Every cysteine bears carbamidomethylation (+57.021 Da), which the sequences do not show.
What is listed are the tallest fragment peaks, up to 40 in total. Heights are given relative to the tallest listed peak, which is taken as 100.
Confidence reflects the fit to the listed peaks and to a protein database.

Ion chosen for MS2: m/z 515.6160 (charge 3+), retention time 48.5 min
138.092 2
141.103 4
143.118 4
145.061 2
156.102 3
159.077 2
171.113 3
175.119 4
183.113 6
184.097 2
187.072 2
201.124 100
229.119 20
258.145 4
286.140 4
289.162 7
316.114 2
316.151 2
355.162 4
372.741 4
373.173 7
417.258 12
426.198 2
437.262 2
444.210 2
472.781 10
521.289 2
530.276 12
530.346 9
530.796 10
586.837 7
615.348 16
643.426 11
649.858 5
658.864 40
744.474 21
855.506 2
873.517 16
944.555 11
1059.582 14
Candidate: DLSGLDAETLLKGRG
Match probability: 0.99
Close rivals: none
Formula: C65H113N19O24 | Calculated mass: 1543.8206 Da | Mass error: +3.6 ppm | Taxon: Homo sapiens
Peak annotations: int GL-CO at 143.118; int SG at 145.061; int DA-CO at 159.077; int GL at 171.113; int DA at 187.072; a2 at 201.124; b2 at 229.119; int LSG at 258.145; int GLD at 286.140; y3 at 289.162; int DAE at 316.114; b3 at 316.151; b4-H2O at 355.162; y7 2+ at 372.741; b4 at 373.173; y4 at 417.258; y8 2+ at 437.262; y9 2+ at 472.781; y10-H2O 2+ at 521.289; y5 at 530.346; y11 2+ at 586.837; y12 2+ at 615.348; y6 at 643.426; y13-H2O 2+ at 649.858; y13 2+ at 658.864; y7 at 744.474; y8-H2O at 855.506; y8 at 873.517; y9 at 944.555; y10 at 1059.582

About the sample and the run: The sample analysed here came from Homo sapiens. Fragmentation method: HCD.